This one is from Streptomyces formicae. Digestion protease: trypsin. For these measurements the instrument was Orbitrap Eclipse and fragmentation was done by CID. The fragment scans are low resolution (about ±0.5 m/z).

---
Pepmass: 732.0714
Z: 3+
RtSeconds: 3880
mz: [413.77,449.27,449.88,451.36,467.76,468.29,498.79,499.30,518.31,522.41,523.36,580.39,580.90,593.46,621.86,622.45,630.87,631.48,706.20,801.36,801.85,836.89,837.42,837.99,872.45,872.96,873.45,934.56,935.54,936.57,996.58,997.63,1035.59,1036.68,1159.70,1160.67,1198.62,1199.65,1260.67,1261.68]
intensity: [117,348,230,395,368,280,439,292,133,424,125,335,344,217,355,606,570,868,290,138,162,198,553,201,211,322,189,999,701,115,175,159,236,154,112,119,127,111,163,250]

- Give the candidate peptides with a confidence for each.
    [TMTpro]-HGIVDAVYTPDEAAK[TMTpro] | 0.99

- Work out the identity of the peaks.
  413.77 b5++, 449.27 b6++, 451.36 y1, 467.76 y6++, 498.79 b7++, 499.30 b2, 518.31 y7++, 522.41 y2, 523.36 y2 iso1, 580.39 b8++, 593.46 y3, 621.86 b9-H2O++, 630.87 b9++, 801.85 b12++, 836.89 b13++, 837.42 y5, 872.45 b14++, 934.56 y6, 935.54 y6 iso1, 996.58 b7, 1035.59 y7, 1036.68 y7 iso1, 1159.70 b8, 1198.62 y8, 1199.65 y8 iso1, 1260.67 b9

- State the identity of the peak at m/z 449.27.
  m/z 449.27 is b6++: the first 6 residues (HGIVDA), charge 2+.

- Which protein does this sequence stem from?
  Membrane protein (KY5_3837, A0A291QBM4), residues 138 to 152.